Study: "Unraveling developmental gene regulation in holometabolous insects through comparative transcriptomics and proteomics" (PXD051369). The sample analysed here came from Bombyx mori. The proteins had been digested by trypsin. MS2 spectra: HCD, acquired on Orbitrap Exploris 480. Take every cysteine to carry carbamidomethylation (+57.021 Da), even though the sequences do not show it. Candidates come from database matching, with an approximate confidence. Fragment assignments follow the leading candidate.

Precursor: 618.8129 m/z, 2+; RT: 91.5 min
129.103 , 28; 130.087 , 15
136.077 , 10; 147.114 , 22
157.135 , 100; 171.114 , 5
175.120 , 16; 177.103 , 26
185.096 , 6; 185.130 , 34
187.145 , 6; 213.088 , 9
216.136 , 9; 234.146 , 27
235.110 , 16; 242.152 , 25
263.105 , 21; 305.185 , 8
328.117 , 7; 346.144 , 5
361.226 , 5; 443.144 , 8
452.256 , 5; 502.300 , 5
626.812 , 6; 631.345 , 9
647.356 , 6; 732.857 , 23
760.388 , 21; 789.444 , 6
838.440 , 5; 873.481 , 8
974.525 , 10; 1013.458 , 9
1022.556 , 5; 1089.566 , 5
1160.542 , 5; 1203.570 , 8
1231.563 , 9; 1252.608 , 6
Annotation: y(1) at 175.120 | a(2) at 235.110 | b(2) at 263.105 | b(3)-H2O at 346.144 | y(4) at 502.300 | y(5) at 631.345 | y(6) at 760.388 | y(7) at 873.481 | y(8) at 974.525
What it could be:
1. FDTLEEVIDR (confident)
Chemical formula: C54H85N13O20 | Calculated mass: 1235.6034 Da | Intensity explained: 20% | Cleavages seen: 6 of 9 | Source protein: Aldehyde dehydrogenase domain-containing protein (101740694, A0A8R2APB6) | Taxon: Bombyx mori | Residues the ladder does not order: F1-D2, V7-D9